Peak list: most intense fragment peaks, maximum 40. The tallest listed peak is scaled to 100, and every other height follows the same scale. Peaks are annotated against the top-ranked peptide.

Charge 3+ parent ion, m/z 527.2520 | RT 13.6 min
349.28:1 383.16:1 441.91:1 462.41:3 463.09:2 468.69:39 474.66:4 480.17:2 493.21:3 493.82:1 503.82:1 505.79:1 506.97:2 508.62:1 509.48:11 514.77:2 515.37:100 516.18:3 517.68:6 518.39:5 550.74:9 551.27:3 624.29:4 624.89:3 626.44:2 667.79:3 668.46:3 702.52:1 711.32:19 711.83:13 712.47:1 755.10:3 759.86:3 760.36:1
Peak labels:
493.21,y9++
550.74,y10++
624.29,y11++
667.79,y12++
711.32,y13++
468.69,y13-H2O+++
Candidates, best first:
#1 ASSSFDCGKPQVEPK (confidence 99%)
PTMs: none; Molecular formula: C67H106N18O24S; Protein's organism: Homo sapiens; Measured neutral mass: 1578.734 Da; Specificity: one end was not made by the enzyme; Order taken from the database: A1-S2, C7-K15

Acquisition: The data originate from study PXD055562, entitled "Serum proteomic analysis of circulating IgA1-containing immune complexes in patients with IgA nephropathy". Sample organism: Homo sapiens. The study asks which serum proteins travel with IgA1 in circulating immune complexes in IgA nephropathy. Serum IgA1 from patients and healthy controls was purified and separated by size exclusion chromatography into three molecular forms: immune complexes, polymeric IgA1 and monomeric IgA1. Each form was proteolytically digested and its proteome profiled by LC-MS. enzyme=trypsin. Source instrument: LTQ Orbitrap Velos. Expect fragment mass errors of up to 0.5 m/z.